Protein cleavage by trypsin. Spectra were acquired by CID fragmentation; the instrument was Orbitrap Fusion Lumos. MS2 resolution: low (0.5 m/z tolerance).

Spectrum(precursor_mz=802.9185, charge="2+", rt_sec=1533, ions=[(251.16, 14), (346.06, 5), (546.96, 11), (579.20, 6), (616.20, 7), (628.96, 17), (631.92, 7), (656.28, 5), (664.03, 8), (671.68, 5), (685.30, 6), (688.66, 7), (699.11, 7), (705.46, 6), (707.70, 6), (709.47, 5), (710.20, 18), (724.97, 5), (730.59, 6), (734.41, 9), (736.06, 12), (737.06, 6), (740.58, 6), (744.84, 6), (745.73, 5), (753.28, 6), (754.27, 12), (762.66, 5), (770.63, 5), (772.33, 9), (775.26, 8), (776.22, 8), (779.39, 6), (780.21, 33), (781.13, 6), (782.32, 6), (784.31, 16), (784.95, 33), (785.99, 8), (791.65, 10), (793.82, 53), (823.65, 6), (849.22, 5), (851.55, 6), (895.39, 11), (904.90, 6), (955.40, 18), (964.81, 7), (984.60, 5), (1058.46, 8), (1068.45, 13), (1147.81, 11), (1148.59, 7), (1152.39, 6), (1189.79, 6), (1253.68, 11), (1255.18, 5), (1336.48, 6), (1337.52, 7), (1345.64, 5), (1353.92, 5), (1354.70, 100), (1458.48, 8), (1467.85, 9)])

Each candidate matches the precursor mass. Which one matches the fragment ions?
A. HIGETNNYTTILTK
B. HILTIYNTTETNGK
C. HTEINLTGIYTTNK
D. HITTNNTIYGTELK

Which one? D, HITTNNTIYGTELK. Match counts for b and y ions: 5 for A, 5 for B, 3 for C and 14 for D.

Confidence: confident
Matched peaks: b2 at 251.16; y5 at 546.96; y6 at 710.20; y13^2 at 734.41; a7 at 754.27; b7 at 782.32; p-18^2 at 793.82; b8 at 895.39; b9 at 1058.46; y10 at 1152.39; y11 at 1253.68; y12-18 at 1336.48; y12-17 at 1337.52; b12 at 1345.64; y12 at 1354.70; b13 at 1458.48; y13 at 1467.85